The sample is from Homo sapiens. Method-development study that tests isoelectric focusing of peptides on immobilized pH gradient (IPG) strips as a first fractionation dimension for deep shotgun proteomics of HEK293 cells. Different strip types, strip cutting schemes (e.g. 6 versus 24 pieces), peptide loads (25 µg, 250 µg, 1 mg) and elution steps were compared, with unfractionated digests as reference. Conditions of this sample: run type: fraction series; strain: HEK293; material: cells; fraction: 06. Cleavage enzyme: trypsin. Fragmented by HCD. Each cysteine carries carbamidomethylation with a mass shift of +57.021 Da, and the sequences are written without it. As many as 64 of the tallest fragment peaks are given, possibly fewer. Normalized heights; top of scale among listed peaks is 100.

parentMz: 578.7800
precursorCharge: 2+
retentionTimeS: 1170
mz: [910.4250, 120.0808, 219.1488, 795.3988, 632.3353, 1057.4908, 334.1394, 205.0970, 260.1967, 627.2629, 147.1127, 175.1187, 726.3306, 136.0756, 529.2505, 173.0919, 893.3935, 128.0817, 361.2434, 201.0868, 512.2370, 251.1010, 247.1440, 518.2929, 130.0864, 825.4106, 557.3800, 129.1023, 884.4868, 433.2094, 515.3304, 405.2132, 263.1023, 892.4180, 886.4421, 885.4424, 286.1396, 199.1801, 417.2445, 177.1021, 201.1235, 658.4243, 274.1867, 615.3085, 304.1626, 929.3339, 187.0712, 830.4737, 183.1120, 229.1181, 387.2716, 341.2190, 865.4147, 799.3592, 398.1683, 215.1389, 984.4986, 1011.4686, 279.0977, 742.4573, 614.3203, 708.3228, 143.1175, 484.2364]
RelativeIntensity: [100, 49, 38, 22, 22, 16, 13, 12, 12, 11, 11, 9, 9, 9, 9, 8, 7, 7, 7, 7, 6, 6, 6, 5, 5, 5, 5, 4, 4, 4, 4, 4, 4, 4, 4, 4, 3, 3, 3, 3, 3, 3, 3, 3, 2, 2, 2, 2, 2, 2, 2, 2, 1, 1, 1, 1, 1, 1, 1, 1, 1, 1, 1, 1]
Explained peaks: 910.4250 y7; 120.0808 imm. F; 219.1488 a2; 795.3988 y6; 632.3353 y5; 1057.4908 y8; 175.1187 y1; 136.0756 imm. Y; 529.2505 y8++; 893.3935 y7-NH3; 251.1010 internal-N[Deamidated]Y-CO; 247.1440 b2; 518.2929 y4; 263.1023 internal-FN[Deamidated]; 892.4180 y7-H2O; 417.2445 y3; 615.3085 y5-NH3; 304.1626 y2; 215.1389 internal-TL; 279.0977 internal-N[Deamidated]Y; 614.3203 y5-H2O
Leading candidate: VFN[Deamidated]YNTLER - 90%
Formula: C52H77N13O17; Precursor mass error: -9.1 ppm; Share of listed intensity explained: 63%; Bond coverage: 8 of 8; Protein: Coatomer subunit beta' (COPB2, P35606); Observed mass: 1155.545 Da; Residues whose order the peaks leave open: none